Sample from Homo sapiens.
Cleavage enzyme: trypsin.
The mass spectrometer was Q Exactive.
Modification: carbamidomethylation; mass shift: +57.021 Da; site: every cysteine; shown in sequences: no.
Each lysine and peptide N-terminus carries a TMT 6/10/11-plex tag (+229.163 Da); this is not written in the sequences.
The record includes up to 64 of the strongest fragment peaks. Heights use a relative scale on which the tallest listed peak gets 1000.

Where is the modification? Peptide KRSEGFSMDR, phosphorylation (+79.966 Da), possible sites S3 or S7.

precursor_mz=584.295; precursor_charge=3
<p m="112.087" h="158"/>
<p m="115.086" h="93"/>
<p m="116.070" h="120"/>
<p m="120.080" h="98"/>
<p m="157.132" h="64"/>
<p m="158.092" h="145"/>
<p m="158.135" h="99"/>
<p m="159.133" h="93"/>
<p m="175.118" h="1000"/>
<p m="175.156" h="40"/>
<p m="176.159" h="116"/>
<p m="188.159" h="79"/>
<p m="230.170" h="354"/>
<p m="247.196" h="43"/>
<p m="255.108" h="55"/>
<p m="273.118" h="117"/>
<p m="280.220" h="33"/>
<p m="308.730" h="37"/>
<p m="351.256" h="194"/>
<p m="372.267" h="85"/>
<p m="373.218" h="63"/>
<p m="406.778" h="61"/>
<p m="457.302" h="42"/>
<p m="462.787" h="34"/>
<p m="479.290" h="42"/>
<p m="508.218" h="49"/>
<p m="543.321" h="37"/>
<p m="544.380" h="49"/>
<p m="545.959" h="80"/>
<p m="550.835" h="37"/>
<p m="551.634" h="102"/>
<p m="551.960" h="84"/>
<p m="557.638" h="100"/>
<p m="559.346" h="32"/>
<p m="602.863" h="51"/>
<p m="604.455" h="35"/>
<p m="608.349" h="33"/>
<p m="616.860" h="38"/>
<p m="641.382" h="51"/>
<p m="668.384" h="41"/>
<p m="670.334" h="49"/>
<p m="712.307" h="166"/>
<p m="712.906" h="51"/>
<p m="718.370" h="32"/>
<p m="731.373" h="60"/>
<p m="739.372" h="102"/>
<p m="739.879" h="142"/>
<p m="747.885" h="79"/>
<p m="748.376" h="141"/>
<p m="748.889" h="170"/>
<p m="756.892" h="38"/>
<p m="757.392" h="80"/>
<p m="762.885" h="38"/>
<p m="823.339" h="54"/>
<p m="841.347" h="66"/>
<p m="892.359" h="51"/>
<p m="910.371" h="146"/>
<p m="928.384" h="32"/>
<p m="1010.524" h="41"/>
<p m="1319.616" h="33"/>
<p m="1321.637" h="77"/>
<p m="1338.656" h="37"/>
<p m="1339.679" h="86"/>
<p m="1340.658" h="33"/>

Modified at S3: KRS[+79.9663]EGFSMDR. y4+ at 508.218, y6+ at 712.307 and y7+ at 841.347 can be matched with the modification on S3, but not with it on S7.

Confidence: 99%
Fragment assignments: immonium R-NH3 112.087, immonium F 120.080, y1-NH3+ 158.092, y1+ 175.118, whole tag 230.170, y2-NH3+ 273.118, b2++ 372.267, b3-H3PO4++ 406.778, y4+ 508.218, prec-H3PO4+++ 551.634, b7-H3PO4++ 616.860, y6+ 712.307, b8++ 731.373, y7-H2O+ 823.339, y7+ 841.347, y8-H3PO4+ 910.371